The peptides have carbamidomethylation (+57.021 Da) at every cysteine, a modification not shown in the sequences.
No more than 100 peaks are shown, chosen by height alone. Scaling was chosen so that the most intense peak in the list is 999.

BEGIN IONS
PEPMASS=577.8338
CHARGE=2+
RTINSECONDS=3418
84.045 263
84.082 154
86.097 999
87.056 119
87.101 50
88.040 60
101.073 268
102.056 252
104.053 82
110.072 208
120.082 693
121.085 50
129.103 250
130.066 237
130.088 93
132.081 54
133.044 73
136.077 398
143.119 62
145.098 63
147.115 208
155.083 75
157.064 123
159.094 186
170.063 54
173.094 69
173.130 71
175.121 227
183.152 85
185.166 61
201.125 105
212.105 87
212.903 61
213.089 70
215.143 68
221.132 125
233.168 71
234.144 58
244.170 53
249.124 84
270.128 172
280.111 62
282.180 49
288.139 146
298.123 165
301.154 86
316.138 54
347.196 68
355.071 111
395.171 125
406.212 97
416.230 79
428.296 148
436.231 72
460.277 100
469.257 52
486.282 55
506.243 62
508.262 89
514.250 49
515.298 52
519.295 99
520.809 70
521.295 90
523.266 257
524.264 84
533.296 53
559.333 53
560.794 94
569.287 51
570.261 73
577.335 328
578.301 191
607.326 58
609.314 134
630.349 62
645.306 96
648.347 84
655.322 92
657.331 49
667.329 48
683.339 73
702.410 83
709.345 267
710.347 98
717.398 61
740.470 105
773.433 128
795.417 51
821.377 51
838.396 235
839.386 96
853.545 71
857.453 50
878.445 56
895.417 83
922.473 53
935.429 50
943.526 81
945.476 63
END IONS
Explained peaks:
- Imm-L/I, 86.097
- Imm-E-H2O, 84.045
- Imm-E, 102.056
- y1-H2O, 129.103
- y1, 147.115
- Imm-K-NH3, 84.082
- a1, 87.056
- y4, 460.277
- y1-NH3, 130.088
- b2, 212.105
- y6, 702.410
- y10++, 520.809
- y3, 347.196
- Imm-L/I isotope, 87.101
Best match: NPGLAELIAEK
Estimated probability: 85%
Other contenders: something else, probability 15%
Formula: C51H87N13O17 | Calculated mass: 1153.6343 Da | Backbone bonds with an ion: 6 of 10 | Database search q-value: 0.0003 | Protein match: Glycogen phosphorylase, liver form (PYGL, P06737) | Location: 497-507 | Neutral mass: 1153.653 Da | Order not fixed by the main ion series: G3-A5, E6-L7, A9-E10

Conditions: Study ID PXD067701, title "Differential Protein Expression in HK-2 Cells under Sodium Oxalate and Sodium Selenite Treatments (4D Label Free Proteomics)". Organism of origin: Homo sapiens. Recorded for this sample: strain: HK-2; material: cells. The proteins underwent trypsin digestion. Spectra were acquired by HCD fragmentation; the instrument was Q Exactive.